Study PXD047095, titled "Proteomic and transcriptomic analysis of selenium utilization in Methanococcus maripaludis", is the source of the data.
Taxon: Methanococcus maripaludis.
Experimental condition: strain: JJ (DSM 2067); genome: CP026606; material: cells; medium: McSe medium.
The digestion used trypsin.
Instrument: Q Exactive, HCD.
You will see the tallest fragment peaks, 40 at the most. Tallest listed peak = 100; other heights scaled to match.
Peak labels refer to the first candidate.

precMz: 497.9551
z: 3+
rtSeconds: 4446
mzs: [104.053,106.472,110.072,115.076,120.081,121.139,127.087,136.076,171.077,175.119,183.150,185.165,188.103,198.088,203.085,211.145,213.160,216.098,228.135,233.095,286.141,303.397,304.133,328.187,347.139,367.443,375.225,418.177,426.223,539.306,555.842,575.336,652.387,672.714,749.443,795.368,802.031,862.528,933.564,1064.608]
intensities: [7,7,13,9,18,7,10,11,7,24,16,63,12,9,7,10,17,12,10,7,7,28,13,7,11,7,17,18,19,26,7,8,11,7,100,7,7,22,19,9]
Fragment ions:
104.05	immonium M
110.07	immonium H
175.12	y1
183.15	int(LP-CO)
185.17	a2
188.10	int(NT-CO)
198.09	int(NT-H2O)
203.09	int(MA)
211.15	int(LP)
213.16	b2
216.10	int(NT)
228.14	int(LN)
233.10	int(TM)
304.13	int(TMA)
347.14	int(NTM)
375.23	y6^2+
418.18	int(NTMA)
426.22	y3
539.31	y4
652.39	y5
749.44	y6
862.53	y7
933.56	y8
1064.61	y9
Leading candidate: VLNTMALPIIGH[Carbamidomethyl]R
Confidence: 0.75
Neutral mass: 1490.843 Da